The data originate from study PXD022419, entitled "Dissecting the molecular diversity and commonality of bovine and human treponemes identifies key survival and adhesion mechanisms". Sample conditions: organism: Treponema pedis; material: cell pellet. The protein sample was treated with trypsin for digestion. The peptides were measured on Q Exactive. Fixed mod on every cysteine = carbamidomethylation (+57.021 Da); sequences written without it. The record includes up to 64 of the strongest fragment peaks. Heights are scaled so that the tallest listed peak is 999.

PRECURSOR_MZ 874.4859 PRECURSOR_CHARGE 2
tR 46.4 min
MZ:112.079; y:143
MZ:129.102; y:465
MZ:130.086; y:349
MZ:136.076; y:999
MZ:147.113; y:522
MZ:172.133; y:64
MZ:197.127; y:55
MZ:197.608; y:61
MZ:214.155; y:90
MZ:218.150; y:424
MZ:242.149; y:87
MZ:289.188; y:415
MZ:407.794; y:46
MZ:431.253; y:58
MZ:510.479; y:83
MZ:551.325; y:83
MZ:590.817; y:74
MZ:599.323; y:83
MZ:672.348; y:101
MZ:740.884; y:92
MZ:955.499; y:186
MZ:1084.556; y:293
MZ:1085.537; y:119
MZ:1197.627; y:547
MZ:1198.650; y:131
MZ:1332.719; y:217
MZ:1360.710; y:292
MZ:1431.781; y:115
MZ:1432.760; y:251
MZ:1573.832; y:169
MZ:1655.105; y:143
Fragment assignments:
  147.113 y1 +K
  218.150 y2 +A
  289.188 y3 +A
  551.325 y5 +YV
  242.149 b2 +QL
  1084.556 b9
  1197.627 b10 +L
  599.323 b10²⁺
  1360.710 b11 +Y
  129.102 y1-H2O
  130.086 y1-NH3
  590.817 b10-NH3²⁺
  672.348 b11-NH3²⁺
  214.155 a2
  1332.719 a11
  136.076 immonium Y
Proposed peptide: QLTVLREDELYVAAK
Assignment confidence: very strong
PTMs: none; Chemical formula: C78H130N20O25; Calculated mass: 1746.9516 Da; Explained intensity: 75%; Backbone bonds with an ion: 7 of 14; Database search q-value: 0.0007; Measured neutral mass: 1746.957 Da; Residues whose order the peaks leave open: Q1-L2, T3-E9